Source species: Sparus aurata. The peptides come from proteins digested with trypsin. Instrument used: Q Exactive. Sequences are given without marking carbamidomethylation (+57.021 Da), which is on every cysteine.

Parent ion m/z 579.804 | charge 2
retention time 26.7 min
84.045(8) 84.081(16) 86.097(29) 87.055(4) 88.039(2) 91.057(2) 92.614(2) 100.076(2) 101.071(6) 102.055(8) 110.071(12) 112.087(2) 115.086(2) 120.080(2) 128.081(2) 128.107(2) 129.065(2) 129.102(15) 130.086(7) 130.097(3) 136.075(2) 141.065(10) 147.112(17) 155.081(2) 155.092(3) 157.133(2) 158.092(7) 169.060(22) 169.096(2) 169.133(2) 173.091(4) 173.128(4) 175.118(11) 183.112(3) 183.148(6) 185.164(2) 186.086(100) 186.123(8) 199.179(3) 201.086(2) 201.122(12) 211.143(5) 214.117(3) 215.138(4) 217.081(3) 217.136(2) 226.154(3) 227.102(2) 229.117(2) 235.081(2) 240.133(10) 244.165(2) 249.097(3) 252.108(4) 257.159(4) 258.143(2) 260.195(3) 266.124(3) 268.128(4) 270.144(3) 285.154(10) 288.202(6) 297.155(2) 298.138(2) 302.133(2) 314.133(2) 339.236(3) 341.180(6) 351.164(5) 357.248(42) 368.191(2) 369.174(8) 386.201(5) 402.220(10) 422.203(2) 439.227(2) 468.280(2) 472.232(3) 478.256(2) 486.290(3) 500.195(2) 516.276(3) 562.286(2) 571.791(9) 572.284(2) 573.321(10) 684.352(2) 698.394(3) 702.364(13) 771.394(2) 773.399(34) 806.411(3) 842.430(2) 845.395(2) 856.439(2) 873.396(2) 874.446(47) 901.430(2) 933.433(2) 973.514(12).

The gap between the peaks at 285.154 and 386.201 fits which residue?
A residue mass of 101.048, that of threonine (T), matches the observed gap of 101.047.

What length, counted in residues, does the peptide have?
Peptide length = 11 residues.

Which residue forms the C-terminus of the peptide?
K, lysine.

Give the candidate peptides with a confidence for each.
ANVTAESEPIK, 99%

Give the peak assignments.
186.09: b2
874.45: y8
357.25: y3
773.40: y7
86.10: immonium L/I
169.06: b2-NH3
147.11: y1
84.08: immonium K-NH3
129.10: y1-H2O
702.36: y6
973.51: y9
201.12: int. VT
573.32: y5
285.15: b3
186.12: int. NV-CO
102.06: immonium E
369.17: b4-NH3
84.05: immonium E-H2O
130.09: y1-NH3
158.09: a2
183.15: int. PI-CO
211.14: int. PI
386.20: b4
268.13: b3-NH3
87.06: immonium N
173.13: int. VT-CO
173.09: int. TA
257.16: a3
183.11: int. VT-H2O
217.08: int. ES
214.12: int. NV
339.24: y3-H2O
486.29: y4
260.20: y2
684.35: y6-H2O
368.19: b4-H2O
155.08: int. TA-H2O
201.09: int. AE
439.23: b5-H2O
314.13: int. SEP
856.44: y8-H2O
227.10: int. EP
478.26: y9-H2O 2+
468.28: y4-H2O
302.13: int. TAE

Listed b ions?
b2, b3 and b4.